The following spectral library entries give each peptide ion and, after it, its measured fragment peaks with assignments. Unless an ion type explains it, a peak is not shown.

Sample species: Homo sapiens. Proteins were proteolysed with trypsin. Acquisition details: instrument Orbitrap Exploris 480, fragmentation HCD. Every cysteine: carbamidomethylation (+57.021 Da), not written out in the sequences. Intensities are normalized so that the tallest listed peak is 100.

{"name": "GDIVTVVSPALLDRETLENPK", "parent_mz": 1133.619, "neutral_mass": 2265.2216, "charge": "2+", "peaks": [[226.155, 10, "y2-H2O"], [244.166, 100, "y2"], [258.145, 9, "a3"], [286.140, 41, "b3"], [357.213, 10, "a4"], [358.209, 34, "y3"], [385.208, 17, "b4"], [454.229, 16, "internal-LENP"], [458.262, 9, "a5"], [468.245, 33, "b5-H2O"], [486.256, 30, "b5"], [487.252, 17, "y4"], [567.314, 88, "b6-H2O"], [585.324, 25, "b6"], [600.337, 8, "y5"], [666.381, 21, "b7-H2O"], [684.394, 20, "b7"], [748.410, 10, "y13++"], [753.416, 9, "b8-H2O"], [771.424, 14, "b8"], [791.926, 22, "y14++"], [890.996, 15, "y16++"], [941.520, 26, "y17++"], [986.527, 29, "y8"], [1047.592, 46, "y19++"], [1124.613, 28, "precursor-H2O++"]]}
P(correct): 0.99

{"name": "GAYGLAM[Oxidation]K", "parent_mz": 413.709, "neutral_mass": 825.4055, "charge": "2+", "peaks": [[129.066, 10, "b2"], [129.102, 55, "y1-H2O"], [130.086, 27, "y1-NH3"], [136.076, 100, "imm. Y"], [147.113, 31, "y1"], [242.150, 9, "internal-GLA"], [349.681, 15, "y6++"], [365.186, 21, "y3"], [471.293, 19, "y5-CH4SO"], [478.269, 10, "y4"], [535.291, 51, "y5"], [634.357, 17, "y6-CH4SO"], [698.355, 16, "y6"]]}
P(correct): 0.99

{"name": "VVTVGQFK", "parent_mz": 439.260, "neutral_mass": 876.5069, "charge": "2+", "peaks": [[120.081, 45, "imm. F"], [129.102, 15, "y1-H2O"], [147.113, 17, "y1"], [171.149, 98, "a2"], [199.144, 36, "b2"], [294.182, 11, "y2"], [430.255, 10, "precursor-H2O++"], [479.262, 26, "y4"], [578.331, 16, "y5"], [679.377, 100, "y6"], [778.447, 13, "y7"]]}
P(correct): 0.99